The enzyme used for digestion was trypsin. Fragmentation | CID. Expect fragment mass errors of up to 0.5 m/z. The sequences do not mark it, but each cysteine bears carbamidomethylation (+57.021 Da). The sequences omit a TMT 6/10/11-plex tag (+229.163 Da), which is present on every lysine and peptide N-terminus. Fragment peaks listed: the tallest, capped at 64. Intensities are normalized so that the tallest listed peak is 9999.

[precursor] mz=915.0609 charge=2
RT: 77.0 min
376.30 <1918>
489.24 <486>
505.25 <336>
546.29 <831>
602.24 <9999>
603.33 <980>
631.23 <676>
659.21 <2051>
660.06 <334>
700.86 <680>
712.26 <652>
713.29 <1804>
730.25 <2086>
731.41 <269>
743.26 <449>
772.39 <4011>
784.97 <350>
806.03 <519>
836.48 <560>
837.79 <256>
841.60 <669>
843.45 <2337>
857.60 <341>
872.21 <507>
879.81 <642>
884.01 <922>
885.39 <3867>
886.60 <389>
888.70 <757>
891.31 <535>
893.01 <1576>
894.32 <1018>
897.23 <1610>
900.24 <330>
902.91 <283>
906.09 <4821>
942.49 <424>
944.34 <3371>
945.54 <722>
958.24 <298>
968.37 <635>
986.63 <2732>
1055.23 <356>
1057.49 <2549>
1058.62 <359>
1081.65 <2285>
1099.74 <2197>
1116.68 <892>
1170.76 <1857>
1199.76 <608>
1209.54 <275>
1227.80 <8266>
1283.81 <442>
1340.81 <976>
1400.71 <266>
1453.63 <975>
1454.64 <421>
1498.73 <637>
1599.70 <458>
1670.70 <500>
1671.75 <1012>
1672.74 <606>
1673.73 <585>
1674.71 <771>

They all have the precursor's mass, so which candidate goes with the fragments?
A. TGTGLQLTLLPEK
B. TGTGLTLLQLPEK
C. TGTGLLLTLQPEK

Answer: C
For the b and y ions, the match counts are 13 for A, 14 for B and 20 for C.

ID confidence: secure, 99%
Labelled peaks: 602.24 = y3, 1227.80 = b10, 906.09 = precursor-H2O^2, 772.39 = b6, 885.39 = b7, 944.34 = y6, 986.63 = b8, 1057.49 = y7, 843.45 = y5, 1081.65 = b9-H2O, 1099.74 = b9, 730.25 = y4, 659.21 = b5, 376.30 = y1, 1170.76 = y8, 713.29 = y4-NH3, 603.33 = y3 M+1, 1340.81 = y10, 1453.63 = b12, 546.29 = b4, 631.23 = a5, 1498.73 = y12, 968.37 = b8-H2O, 1199.76 = a10, 489.24 = b3, 1283.81 = y9, 1454.64 = b12 M+1, 1058.62 = y7 M+1, 505.25 = y2, 660.06 = b5 M+1, 1209.54 = b10-H2O, 731.41 = y4 M+1